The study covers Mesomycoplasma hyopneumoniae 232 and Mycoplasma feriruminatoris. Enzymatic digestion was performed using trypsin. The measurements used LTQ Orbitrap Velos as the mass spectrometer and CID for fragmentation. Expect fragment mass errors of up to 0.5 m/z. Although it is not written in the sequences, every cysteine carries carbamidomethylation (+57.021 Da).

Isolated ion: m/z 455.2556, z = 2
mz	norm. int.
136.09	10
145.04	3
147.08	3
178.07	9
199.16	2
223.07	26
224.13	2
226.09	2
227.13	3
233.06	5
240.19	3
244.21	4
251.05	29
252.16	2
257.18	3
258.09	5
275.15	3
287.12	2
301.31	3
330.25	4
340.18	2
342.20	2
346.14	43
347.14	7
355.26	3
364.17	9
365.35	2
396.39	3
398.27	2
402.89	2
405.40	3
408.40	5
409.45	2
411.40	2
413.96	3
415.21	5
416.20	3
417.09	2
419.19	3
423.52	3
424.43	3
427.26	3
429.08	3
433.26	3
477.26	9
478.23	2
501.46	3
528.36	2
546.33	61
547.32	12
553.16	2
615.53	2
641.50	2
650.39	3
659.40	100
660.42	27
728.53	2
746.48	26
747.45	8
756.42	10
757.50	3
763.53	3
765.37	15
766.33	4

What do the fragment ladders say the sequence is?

A neutral mass of 908.497 Da follows from the precursor at m/z 455.2556 with charge 2+.

Series: y; read from: C-terminus; start: water plus a proton (19.018):
y1 147.08: +128.06 = K/Q
y2 275.15: +128.07 = K/Q
y4 433.26: +158.11 = a gap, perhaps A + S, or G + T
y5 546.33: +113.07 = L/I
y6 659.40: +113.07 = L/I
y7 746.48: +87.08 = S
Beyond the last y ion, up to the whole peptide (MH+): 163.02 = Y

We read the b series from the N-terminus, starting from a proton (1.007):
b2 251.05: +250.04 = a gap, perhaps H + L/I, or S + Y
b3 364.17: +113.12 = L/I
b4 477.26: +113.09 = L/I
b(n) 763.53: +286.27 = residues not identified by this step
MH+ minus water minus the last b ion: 127.96 = K/Q

These steps get as far as YSLL[158.11 Da](K/Q)(K/Q), leaving the gaps open. Each L may be isoleucine.

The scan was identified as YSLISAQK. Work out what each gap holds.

158.11 Da is SA, whose residues add up to 158.069.
Total: 908.497 Da calculated, 908.497 Da from the precursor.

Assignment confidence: almost certain, 99%
Peak labels: 147.08 (y1) | 223.07 (a2) | 233.06 (b2-H2O) | 251.05 (b2) | 257.18 (y2-H2O) | 258.09 (y2-NH3) | 275.15 (y2) | 346.14 (y3 or b3-H2O) | 364.17 (b3) | 365.35 (b3 M+1) | 415.21 (y4-H2O) | 433.26 (y4) | 477.26 (b4) | 478.23 (b4 M+1) | 528.36 (y5-H2O) | 546.33 (y5) | 547.32 (y5 M+1) | 659.40 (y6) | 660.42 (y6 M+1) | 746.48 (y7) | 747.45 (y7 M+1) | 763.53 (b7)